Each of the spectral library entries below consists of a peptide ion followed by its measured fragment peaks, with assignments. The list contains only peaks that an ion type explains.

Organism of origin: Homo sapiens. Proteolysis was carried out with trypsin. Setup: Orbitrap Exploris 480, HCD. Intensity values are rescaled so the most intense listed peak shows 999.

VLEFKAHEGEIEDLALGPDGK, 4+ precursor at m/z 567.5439
120.0808	467	Imm-F
129.1022	737	y1-H2O+
130.0866	138	y1-NH3+
147.1128	351	y1+
185.1649	592	a2+
204.1349	369	y2+
213.1595	395	b2+
242.1503	104	internal-ALG
270.1082	125	internal-GPD
319.1611	100	y3+
342.2024	140	b3+
358.1634	99	internal-IED
398.2046	92	y4-H2O+
416.2149	326	y4+
473.2346	999	y5+
570.7899	233	b10++
586.3185	619	y6+
627.3232	204	b11++
657.3585	288	y7+
691.8425	96	b12++
692.3425	132	b12++ M+1
740.3685	96	b13-H2O++
749.3644	949	b13++
1140.5597	114	b10+
Match probability: 0.99

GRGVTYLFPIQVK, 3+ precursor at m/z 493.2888
120.0807	999	Imm-F
129.1021	148	y1-H2O+
130.0864	49	y1-NH3+
136.0755	299	Imm-Y
147.1132	36	y1+
173.1279	30	internal-VT-CO
183.1491	166	internal-PI-CO
201.1230	24	internal-VT
211.1442	97	internal-PI
242.1489	41	internal-IQ
245.1284	39	internal-FP
246.1828	43	y2+
292.6927	169	y5++
317.6695	25	b6++
339.2017	197	internal-PIQ
356.2279	68	y3-H2O+
357.2136	61	y3-NH3+
370.2218	29	b4+
374.2393	66	y3+
438.2731	69	internal-PIQV
453.2558	33	b5-H2O+
471.2658	81	b5+
487.3244	80	y4+
584.3759	438	y5+
634.3293	324	b6+
719.4217	218	a7+
731.4396	111	y6+
747.4121	248	b7+
Match probability: 0.99

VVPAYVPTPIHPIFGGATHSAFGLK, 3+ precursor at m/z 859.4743
120.0808	126	Imm-F
129.1021	158	y1-H2O+
130.0859	44	y1-NH3+
136.0755	247	Imm-Y
141.1021	303	internal-PA-CO
147.1129	91	y1+
169.0969	709	internal-PA
169.1341	35	internal-VP-CO
171.1121	50	internal-GL
171.1490	272	a2+
181.0974	41	internal-PT-H2O
183.1488	128	internal-PI-CO
197.1286	36	internal-VP
199.1075	97	internal-PT
199.1440	125	b2+
211.1439	81	internal-PI
235.1447	91	internal-YV-CO
263.1393	40	internal-YV
268.1657	47	y5++
317.2189	47	y3+
332.1597	999	internal-PAY
348.2020	129	internal-PIH
409.2442	95	internal-PTPI
431.2281	330	internal-VPAY
464.2874	72	y4+
518.3063	113	y5-NH3+
530.2983	99	b5+
535.3207	34	y5+
546.3032	248	internal-PTPIH
596.8081	36	y12++
622.3547	65	y6+
629.3644	42	b6+
701.8747	127	y14++
759.4177	66	y7+
761.4025	130	y15-H2O++
770.4056	151	y15++
875.4788	320	y17++
924.5272	53	b9+
926.0052	59	y18++
965.5189	171	y19-H2O++
974.5234	774	y19++
988.5143	54	y10+
1024.0615	172	y20++
1045.5428	142	y11+
1105.5928	123	y21++
1141.1152	82	y22++
1189.6307	115	y23++
1192.6062	167	y12+
1305.6833	73	y13+
1384.7407	59	y14-H2O+
1402.7462	812	y14+
1521.7950	37	y15-H2O+
1539.7915	120	y15+
1749.9359	47	y17+
1948.0237	41	y19+
Match probability: 0.99

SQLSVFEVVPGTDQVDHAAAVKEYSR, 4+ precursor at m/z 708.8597
120.0808	152	Imm-F
127.0865	22	internal-PG-CO
136.0757	98	Imm-Y
155.0815	28	internal-PG
173.1284	22	internal-LS-CO
175.1198	59	y1+
199.0718	22	b2-NH3+
201.1232	47	internal-LS
216.0980	359	b2+
228.1343	25	internal-QV
229.1183	35	internal-EV
247.1443	22	internal-VF
249.1237	28	internal-FE-CO
256.1295	25	internal-PGT
262.1512	20	y2+
277.1182	174	internal-FE
329.1830	64	b3+
376.1863	144	internal-VFE
398.2025	59	b4-H2O+
416.2151	29	b4+
425.2143	31	y3+
463.2164	49	internal-SVFE
475.2522	30	internal-VFEV
497.2728	37	b5-H2O+
515.2776	23	b5+
566.2985	36	y10++
598.2841	28	internal-PGTDQV
615.3022	319	y17+++
648.3271	36	y18+++
662.3503	21	b6+
664.3419	30	y5-H2O+
682.3512	80	y5+
728.3664	28	y13-H2O++
737.3772	70	y13++
760.3870	20	b22+++
773.3837	48	y21+++
781.4178	34	y6+
791.3944	73	b7+
794.8917	42	y14++
845.4096	53	y15++
852.4623	40	y7+
872.4462	30	b8-H2O+
873.4419	35	b8-NH3+
873.9229	149	y16++
890.4745	46	b8+
913.4541	77	y17-H2O++
913.9414	111	y17-NH3++
922.4502	999	y17++
971.9836	118	y18++
994.5280	66	y9+
1021.5269	44	y19++
1086.0490	21	y20++
1131.5931	99	y10+
1246.6218	67	y11+
1345.6866	27	y12+
Match probability: 0.99

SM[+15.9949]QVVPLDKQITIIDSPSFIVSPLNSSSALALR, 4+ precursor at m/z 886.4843
120.0811	596	Imm-F
175.1195	135	y1+
235.0763	138	b2+
325.1881	96	internal-PLN
332.1628	79	internal-PSF
363.1327	233	b3+
434.2061	108	a4+
462.2016	419	b4+
533.2736	112	a5+
543.2580	90	b5-H2O+
561.2714	387	b5+
564.8221	302	y11++
608.3401	136	y12++
630.3990	109	y6+
669.8604	93	b12-H2O++
678.8644	80	b12++
695.4064	95	internal-PLDKQI
726.4013	109	b13-H2O++
735.4042	108	b13++
804.4568	253	y8+
892.9860	78	b16++
918.5004	436	y9+
932.5043	131	b17-H2O++
976.5195	77	b18-NH3++
1031.5776	158	y10+
1128.6403	999	y11+
1198.6371	121	y12-NH3+
1215.6691	813	y12+
1314.7410	366	y13+
Match probability: 0.99